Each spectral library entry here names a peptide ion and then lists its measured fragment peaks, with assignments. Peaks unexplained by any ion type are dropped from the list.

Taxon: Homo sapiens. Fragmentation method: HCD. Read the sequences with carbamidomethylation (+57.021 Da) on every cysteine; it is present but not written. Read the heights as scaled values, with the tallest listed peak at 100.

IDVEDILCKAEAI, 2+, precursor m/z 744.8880
132.102	24	y1
187.107	15	internal DV-CO
201.087	9	internal AE
201.123	42	a2
203.139	24	y2
215.102	13	internal DV
229.118	100	b2
245.076	10	internal ED
274.122	20	internal LC
289.132	42	internal CK
328.186	26	b3
329.180	7	internal KAE
342.202	12	internal DIL
344.145	39	internal DVE
358.160	18	internal EDI
360.169	12	internal CKA
400.218	14	internal KAEA
402.216	13	internal LCK
429.233	7	a4
457.228	18	b4
459.171	31	internal DVED
471.244	8	internal EDIL
473.253	12	internal LCKA
489.212	17	internal CKAE
502.232	5	internal DILC
531.313	24	y5
544.259	6	a5
554.245	11	b5-H2O
572.255	41	b5
657.345	5	a6
673.332	24	y6-H2O
685.340	20	b6
691.343	26	y6
786.417	8	y7-H2O
804.427	21	y7
917.511	7	y8
1032.538	8	y9
1157.585	9	b10
1161.582	6	y10
1286.630	8	b11
Estimated confidence: near certain

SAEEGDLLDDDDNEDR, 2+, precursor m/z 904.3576
102.055	40	imm. E
131.081	42	a2
159.077	60	b2
175.119	43	y1
201.085	7	internal AE
217.082	26	internal ED-CO
231.059	9	internal DD
241.081	10	internal EE-H2O
245.075	10	internal ED
259.092	15	internal EE
284.087	13	internal EGD-H2O
288.117	17	b3
290.146	13	y2
302.099	9	internal EGD
431.138	11	internal EEGD
533.231	42	y4
571.195	14	b6-H2O
589.205	9	b6
648.258	17	y5
763.281	29	y6
878.305	47	y7
993.332	100	y8
1106.422	93	y9
1219.510	37	y10
1334.515	10	y11
1391.542	43	y12
1520.587	11	y13
Estimated confidence: near certain

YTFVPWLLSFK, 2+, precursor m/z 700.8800
120.080	100	imm. F
129.102	10	y1-H2O
130.086	5	y1-NH3
136.075	51	imm. Y
147.112	8	y1
159.091	8	imm. W
201.123	3	internal LS
219.148	30	internal FV-CO
221.127	9	internal TF-CO
237.122	37	a2
247.106	66	b2-H2O
247.145	3	internal FV
249.121	12	internal TF
256.143	10	internal PW-CO
265.117	18	b2
284.138	30	internal PW
294.179	4	y2
381.212	12	y3
394.174	57	b3-H2O
397.222	26	internal PWL
412.185	5	b3
476.281	3	y4-H2O
494.294	8	y4
510.304	7	internal PWLL
597.338	4	internal PWLLS
607.383	10	y5
793.455	6	y6
890.509	54	y7
989.580	6	y8
1136.645	3	y9
Estimated confidence: near certain

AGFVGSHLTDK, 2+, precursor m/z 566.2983
110.073	4	imm. H
120.082	85	imm. F
129.067	4	b2
129.104	23	y1-H2O
130.088	9	y1-NH3
147.114	15	y1
177.104	5	internal GF-CO
205.099	5	internal GF
219.151	14	internal FV-CO
247.145	4	internal FV
262.142	7	y2
276.137	45	b3
282.122	9	internal GSH
345.180	5	y3-H2O
363.191	18	y3
379.199	7	y7++
395.207	10	internal GSHL
428.734	17	y8++
476.276	16	y4
502.268	10	y9++
530.780	10	y10++
557.296	4	parent-H2O++
595.324	3	y5-H2O
613.337	10	y5
700.368	13	y6
739.381	10	y7-H2O
757.391	100	y7
769.411	3	b8
856.460	38	y8
985.487	4	b10
1003.535	6	y9
Estimated confidence: near certain